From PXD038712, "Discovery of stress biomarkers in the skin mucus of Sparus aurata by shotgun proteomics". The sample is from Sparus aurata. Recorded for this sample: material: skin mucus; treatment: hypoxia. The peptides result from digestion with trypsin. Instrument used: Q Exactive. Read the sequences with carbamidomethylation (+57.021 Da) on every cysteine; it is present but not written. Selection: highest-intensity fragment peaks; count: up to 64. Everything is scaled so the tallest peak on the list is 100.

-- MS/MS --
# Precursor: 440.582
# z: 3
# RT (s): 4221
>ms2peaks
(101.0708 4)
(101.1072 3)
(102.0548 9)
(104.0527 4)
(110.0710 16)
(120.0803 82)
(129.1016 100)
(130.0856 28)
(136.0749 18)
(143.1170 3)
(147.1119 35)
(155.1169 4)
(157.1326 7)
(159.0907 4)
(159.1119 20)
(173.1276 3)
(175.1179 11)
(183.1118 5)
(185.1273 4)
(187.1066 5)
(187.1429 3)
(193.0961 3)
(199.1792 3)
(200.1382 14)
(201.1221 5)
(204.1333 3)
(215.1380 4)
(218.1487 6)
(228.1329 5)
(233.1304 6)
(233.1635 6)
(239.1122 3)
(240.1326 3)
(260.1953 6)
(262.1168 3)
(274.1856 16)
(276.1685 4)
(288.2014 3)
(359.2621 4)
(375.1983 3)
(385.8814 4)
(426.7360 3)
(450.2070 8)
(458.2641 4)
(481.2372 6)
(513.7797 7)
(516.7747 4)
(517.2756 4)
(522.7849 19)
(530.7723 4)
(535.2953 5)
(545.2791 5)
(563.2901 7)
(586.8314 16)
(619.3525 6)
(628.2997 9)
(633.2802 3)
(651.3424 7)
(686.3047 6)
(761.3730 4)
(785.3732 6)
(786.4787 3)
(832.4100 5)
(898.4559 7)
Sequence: FKEEGVRDVLK (prob. 99%)
Modifications: none
Intensity explained: 53%
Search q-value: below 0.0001
From protein: Isoleucine--tRNA ligase, cytoplasmic (IARS1, A0A671U5C9)
Residues: 666-676
Species: Sparus aurata
Measured neutral mass: 1318.724 Da
Stretches of unproven order: G5-D8
Fragment ions: y1 +K at 147.1119, y2 +L at 260.1953, y3 +V at 359.2621, y7 at 786.4787, y8++ +E at 458.2641, y9++ +E at 522.7849, y10++ +K at 586.8314, b2 +FK at 276.1685, b8++ at 481.2372, b9++ +V at 530.7723, y1-H2O at 129.1016, y1-NH3 at 130.0856, y9-H2O++ at 513.7797, imm K at 101.1072, imm E at 102.0548, imm F at 120.0803